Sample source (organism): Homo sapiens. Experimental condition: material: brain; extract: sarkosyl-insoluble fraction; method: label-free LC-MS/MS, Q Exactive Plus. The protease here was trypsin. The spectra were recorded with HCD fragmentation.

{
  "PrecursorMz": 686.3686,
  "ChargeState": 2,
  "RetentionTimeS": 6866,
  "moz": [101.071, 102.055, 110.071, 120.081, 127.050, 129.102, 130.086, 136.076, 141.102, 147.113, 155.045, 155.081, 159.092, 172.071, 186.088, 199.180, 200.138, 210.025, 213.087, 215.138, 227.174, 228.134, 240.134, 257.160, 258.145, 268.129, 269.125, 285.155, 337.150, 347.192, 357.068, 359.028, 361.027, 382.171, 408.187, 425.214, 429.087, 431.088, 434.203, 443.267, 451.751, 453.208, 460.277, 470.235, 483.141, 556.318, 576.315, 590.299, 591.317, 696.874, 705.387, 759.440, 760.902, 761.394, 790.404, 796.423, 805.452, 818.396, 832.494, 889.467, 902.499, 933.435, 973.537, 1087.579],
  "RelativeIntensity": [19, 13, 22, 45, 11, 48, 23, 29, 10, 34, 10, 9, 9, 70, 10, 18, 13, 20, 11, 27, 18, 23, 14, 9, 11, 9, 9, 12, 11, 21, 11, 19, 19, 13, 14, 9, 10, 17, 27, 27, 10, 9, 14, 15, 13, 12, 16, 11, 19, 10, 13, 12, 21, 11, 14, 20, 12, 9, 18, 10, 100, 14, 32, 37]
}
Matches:
1) GNLNAPTIMIAEK (confidence 0.99)
Modifications: none
Formula: C59H102N16O19S
Theoretical neutral mass: 1370.7228 Da
Mass error: -0.1 ppm
Bonds covered: 9 of 12
Taxon: Homo sapiens
Precursor neutral mass: 1370.723 Da
Order not shown by the fragments: G1-N2, T7-I8, A11-E12
Labelled peaks:
imm E: 102.055
y1-H2O: 129.102
y1-NH3: 130.086
y1: 147.113
b2-NH3: 155.045
b2: 172.071
a3: 257.160
y2-H2O: 258.145
b3-NH3: 268.129
b3: 285.155
y3: 347.192
b4-NH3: 382.171
y8(2+): 451.751
b5-NH3: 453.208
y4: 460.277
b5: 470.235
internal-PTIMI: 556.318
y5: 591.317
y7: 805.452
y8: 902.499
y9: 973.537
y10: 1087.579